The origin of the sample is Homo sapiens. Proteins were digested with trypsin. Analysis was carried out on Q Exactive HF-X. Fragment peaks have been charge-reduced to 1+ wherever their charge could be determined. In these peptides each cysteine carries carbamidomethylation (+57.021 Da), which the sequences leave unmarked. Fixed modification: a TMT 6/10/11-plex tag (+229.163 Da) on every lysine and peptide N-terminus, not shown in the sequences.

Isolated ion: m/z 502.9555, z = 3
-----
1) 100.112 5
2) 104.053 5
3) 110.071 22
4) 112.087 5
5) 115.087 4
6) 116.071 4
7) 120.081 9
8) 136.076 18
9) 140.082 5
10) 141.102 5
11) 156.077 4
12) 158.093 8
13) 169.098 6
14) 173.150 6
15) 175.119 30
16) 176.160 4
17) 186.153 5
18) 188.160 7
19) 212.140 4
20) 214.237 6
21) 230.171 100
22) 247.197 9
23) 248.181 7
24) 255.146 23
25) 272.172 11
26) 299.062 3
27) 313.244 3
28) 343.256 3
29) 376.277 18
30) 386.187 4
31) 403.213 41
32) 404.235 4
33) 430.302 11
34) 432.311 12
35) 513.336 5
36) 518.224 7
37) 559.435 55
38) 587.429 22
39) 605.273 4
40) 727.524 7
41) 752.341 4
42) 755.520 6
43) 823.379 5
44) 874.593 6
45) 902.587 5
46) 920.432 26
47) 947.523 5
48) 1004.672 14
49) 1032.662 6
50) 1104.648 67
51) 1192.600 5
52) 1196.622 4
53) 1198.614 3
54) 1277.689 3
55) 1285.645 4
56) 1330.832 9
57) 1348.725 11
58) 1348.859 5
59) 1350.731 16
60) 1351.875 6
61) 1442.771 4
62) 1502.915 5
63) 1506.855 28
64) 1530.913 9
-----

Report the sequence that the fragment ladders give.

Precursor record: m/z 502.9555 | charge 3+ | neutral mass 1505.845 Da.

y ions, from the C-terminus, starting at water plus a proton (19.018):
y1 175.119: +156.101 = R
y2 272.172: +97.053 = P
y3 403.213: +131.041 = M
y5 605.273: +202.060 = possibly A + M, or D + S
y6 752.341: +147.068 = F
y7 823.379: +71.038 = A
y8 920.432: +97.053 = P
End of the y ladder to MH+: 586.42 = K(+229.16) with the terminal +229.16

b-ion ladder, read starting at the N-terminus, from a single proton (1.007):
b1 587.429: +586.422 = K(+229.16) with the terminal +229.16
b3 755.520: +168.091 = possibly A + P
b4 902.587: +147.067 = F
b6 1104.648: +202.061 = possibly A + M, or D + S
From the final b ion to the full peptide (MH+, water subtracted): 384.19 = a gap, not read here

The steps fix KPAF[202.061 Da]MPR, where a mass stands for residues that they leave open.

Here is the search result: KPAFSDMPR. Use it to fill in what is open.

202.061: SD, 202.059 by calculation
The peptide's calculated mass is 1505.843 Da.

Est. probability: 0.99
Ion assignments: 175.119: y_1 +R, 272.172: y_2 +P, 403.213: y_3 +M, 605.273: y_5 +SD, 752.341: y_6 +F, 823.379: y_7 +A, 920.432: y_8 +P, 587.429: b_1 +K, 755.520: b_3 +PA, 902.587: b_4 +F, 1104.648: b_6 +SD, 158.093: y_1-NH3, 255.146: y_2-NH3, 386.187: y_3-NH3, 559.435: a_1, 727.524: a_3, 874.593: a_4, 1506.855: p, 141.102: internal-PA-CO, 169.098: internal-PA, 518.224: internal-PAFSD, 104.053: immonium M, 112.087: immonium R-NH3, 120.081: immonium F, 230.171: tag ion